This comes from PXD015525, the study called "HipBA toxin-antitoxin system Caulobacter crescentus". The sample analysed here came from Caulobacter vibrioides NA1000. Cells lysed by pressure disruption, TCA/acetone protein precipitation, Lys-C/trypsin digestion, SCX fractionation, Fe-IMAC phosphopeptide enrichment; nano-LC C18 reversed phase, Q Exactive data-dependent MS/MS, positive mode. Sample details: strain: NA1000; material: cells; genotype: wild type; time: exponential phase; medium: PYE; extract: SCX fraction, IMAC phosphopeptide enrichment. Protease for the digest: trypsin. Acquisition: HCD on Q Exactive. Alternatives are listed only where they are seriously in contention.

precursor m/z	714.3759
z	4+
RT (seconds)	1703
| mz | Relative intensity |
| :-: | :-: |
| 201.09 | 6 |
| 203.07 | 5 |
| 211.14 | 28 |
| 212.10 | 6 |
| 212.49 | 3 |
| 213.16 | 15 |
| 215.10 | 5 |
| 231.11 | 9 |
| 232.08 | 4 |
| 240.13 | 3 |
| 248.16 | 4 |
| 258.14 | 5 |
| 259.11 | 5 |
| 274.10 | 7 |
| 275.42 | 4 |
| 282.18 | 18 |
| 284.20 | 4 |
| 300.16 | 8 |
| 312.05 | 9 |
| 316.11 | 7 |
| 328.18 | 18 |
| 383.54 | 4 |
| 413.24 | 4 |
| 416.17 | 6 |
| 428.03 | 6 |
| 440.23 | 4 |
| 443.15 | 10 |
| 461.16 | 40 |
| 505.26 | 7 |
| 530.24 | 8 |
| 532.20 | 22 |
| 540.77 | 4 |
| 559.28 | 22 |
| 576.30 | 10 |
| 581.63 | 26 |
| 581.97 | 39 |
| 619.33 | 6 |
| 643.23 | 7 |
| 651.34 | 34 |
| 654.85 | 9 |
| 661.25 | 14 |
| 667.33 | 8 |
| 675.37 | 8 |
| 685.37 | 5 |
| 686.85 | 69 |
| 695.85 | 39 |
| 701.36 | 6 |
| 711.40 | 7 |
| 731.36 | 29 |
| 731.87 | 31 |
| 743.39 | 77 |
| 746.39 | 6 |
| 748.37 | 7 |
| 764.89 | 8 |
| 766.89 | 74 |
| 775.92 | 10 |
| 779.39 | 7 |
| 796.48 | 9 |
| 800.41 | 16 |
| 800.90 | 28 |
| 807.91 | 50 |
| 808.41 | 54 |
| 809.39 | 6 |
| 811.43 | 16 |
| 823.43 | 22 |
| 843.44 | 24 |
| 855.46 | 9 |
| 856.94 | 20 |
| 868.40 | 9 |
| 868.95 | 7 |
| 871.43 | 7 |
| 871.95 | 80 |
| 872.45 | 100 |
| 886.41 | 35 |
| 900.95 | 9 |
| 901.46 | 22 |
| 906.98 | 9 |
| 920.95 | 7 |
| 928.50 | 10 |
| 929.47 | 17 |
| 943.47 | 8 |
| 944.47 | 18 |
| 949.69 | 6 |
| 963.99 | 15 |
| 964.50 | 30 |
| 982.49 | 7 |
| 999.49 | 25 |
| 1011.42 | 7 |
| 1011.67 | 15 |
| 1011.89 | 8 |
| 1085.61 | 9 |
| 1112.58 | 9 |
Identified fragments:
y17^2+ 13C 872.45
y17^2+ 871.95
y15^2+ 766.89
y13-18^2+ 686.85
y13^2+ 695.85
y17^3+ 13C 581.97
b9 886.41
y14^2+ 13C 731.87
y14^2+ 731.36
y17^3+ 581.63
b10 999.49
y16^2+ 823.43
y5-17 559.28
PLA internal 282.18
y18^2+ 928.50
y5 576.30
b11 1112.58
b9-18 868.40
LDA internal 300.16
y6 675.37
y12^2+ 667.33
y8 943.47
y4 505.26
GGP internal 212.10
y18^3+ 619.33
VTG internal 258.14
LDAI internal 413.24
y9^2+ 540.77
y2 248.16
VTG-18 internal 240.13
Matches:
1) AVTGEELDAILPLAAGGPVHMHVAEQTK - very high
Calculated monoisotopic mass: 2853.4695 Da
Intensity explained: 46%
Bond coverage: 14 of 27
Order not fixed by the main ion series: A1-A9, G17-V19, M21-H22, E25-Q26, T27-K28